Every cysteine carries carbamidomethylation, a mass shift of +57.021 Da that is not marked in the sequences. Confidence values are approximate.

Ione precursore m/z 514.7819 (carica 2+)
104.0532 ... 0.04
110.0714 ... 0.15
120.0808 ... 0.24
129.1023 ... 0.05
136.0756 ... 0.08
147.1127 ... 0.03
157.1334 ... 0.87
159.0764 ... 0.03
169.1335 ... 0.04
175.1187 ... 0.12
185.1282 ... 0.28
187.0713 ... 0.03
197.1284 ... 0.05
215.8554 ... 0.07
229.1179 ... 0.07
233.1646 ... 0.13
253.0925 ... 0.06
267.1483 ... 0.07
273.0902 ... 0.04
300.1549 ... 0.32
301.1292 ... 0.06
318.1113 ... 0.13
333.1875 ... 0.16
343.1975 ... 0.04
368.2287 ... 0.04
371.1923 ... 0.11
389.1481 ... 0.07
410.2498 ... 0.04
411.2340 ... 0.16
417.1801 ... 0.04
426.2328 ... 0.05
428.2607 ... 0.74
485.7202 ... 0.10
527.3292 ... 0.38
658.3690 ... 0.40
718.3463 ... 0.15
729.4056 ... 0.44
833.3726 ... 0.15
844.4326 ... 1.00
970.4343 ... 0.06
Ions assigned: 175.1187 -> y(1) | 428.2607 -> y(4) | 527.3292 -> y(5) | 658.3690 -> y(6) | 729.4056 -> y(7) | 844.4326 -> y(8) | 185.1282 -> b(2) | 300.1549 -> b(3) | 371.1923 -> b(4) | 410.2498 -> y(4)-H2O | 411.2340 -> y(4)-NH3 | 157.1334 -> a(2) | 343.1975 -> a(4) | 159.0764 -> internal DA-CO | 169.1335 -> internal VP-CO | 187.0713 -> internal DA | 197.1284 -> internal VP | 229.1179 -> internal LD | 318.1113 -> internal DAM | 417.1801 -> internal DAMV | 104.0532 -> M immonium
Peptide candidates:
  ALDAMVPVGR (55%)
  AIDAMVPVGR (40%)
These differ only by I and L, which have the same mass.

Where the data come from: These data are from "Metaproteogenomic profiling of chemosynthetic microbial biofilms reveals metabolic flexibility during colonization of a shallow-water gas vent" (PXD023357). Recorded for this sample: organism: microbial mat metagenome (Epsilon- and Gammaproteobacteria); material: filamentous microbial biofilm; setting: shallow-water marine gas vent, about 3 m depth; extract: total protein, Laemmli buffer and urea, in-gel trypsin digest; method: label-free nanoLC-MS/MS, C18, Q Exactive HF, data-dependent acquisition. Proteins were digested with trypsin.